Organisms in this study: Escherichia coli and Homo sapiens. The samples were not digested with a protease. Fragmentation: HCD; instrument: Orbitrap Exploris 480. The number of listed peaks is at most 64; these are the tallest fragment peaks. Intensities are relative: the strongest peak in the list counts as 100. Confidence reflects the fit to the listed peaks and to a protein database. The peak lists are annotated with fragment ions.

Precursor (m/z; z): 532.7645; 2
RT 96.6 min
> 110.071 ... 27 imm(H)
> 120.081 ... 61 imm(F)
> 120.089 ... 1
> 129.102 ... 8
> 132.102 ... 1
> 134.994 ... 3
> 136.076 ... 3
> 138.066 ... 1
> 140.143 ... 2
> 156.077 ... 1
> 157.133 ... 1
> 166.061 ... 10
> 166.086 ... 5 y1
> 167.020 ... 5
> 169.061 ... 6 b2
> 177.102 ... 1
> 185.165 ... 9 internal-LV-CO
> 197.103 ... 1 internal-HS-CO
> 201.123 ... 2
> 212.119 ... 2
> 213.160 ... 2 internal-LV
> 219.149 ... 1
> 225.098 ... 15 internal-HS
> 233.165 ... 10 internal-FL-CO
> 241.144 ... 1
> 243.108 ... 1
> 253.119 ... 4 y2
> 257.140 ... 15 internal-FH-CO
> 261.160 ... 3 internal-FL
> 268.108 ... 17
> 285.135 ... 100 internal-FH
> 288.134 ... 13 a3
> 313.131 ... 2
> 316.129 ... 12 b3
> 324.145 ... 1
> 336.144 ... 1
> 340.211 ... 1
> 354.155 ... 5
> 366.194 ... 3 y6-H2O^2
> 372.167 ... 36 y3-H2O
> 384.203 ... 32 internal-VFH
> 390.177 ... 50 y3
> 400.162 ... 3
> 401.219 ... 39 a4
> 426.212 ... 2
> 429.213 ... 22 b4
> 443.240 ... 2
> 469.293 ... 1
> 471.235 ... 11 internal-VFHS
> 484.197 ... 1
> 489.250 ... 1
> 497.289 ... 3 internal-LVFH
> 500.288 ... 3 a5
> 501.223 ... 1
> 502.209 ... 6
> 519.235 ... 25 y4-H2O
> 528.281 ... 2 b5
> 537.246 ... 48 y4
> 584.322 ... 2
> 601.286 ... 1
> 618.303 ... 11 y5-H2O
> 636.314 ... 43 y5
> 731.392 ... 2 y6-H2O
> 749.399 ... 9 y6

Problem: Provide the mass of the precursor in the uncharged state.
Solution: First m/z − 1.00728, then × 2: 1063.514 Da.

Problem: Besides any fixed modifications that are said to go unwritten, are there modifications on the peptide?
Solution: Yes, as follows: cyclisation to pyroglutamate on the N-terminus.

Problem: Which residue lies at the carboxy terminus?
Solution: Phenylalanine (F).

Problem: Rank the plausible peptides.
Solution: (pyro)-QGFLVFHSF
Estimated confidence: 0.99
Alternative assignments: -

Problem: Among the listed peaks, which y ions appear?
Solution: y1, y2, y3, y4, y5 and y6.